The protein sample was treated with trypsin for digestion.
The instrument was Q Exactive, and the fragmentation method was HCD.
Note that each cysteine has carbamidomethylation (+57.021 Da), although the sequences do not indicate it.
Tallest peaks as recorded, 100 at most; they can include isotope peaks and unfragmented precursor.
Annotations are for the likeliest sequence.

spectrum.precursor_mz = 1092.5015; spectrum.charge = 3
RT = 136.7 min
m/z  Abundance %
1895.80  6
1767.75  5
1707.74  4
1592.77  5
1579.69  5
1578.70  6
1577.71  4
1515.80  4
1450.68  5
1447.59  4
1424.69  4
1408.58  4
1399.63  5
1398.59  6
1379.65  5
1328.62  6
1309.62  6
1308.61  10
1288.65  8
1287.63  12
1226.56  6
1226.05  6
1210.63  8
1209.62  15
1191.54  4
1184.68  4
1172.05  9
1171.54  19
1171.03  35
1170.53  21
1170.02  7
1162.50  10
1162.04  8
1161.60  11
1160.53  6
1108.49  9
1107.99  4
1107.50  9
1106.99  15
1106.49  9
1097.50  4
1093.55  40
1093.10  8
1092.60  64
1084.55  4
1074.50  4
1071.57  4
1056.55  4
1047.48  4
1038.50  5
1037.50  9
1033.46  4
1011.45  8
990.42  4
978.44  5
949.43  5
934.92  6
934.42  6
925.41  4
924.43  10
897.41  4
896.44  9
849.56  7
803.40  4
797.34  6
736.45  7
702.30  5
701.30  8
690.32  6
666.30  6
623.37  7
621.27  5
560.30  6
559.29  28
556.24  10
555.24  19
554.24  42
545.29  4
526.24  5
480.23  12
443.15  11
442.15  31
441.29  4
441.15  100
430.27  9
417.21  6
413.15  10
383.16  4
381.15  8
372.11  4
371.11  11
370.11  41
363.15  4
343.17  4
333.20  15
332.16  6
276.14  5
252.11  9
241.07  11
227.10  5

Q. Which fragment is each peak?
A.
b2 252.11
y2 333.20
b3-H2O 363.15
b3 381.15
b4 480.23
y4 559.29
y4 13C 560.30
b5 666.30
y5 690.32
b6 797.34
y6 803.40
y14-H2O 2+ 925.41
y14 2+ 934.42
y14 2+ 13C 934.92
b8 1011.45
y10 1287.63
y10 13C 1288.65
b22-H2O 2+ 1398.59
b11 1408.58
y11 1424.69

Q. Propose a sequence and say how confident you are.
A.
  HNEVWMVDFYSPWCHPCQVLMPEWK (confidence 0.99)

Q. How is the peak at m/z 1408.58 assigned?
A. The signal at m/z 1408.58 is annotated b11: the first 11 residues (HNEVWMVDFYS), charge 1+.

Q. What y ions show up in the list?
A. y2, y4, y5, y6, y10, y11 and y14.

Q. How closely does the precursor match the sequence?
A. The calculated m/z equals 1092.4835; accordingly, the error equals +16.5 ppm.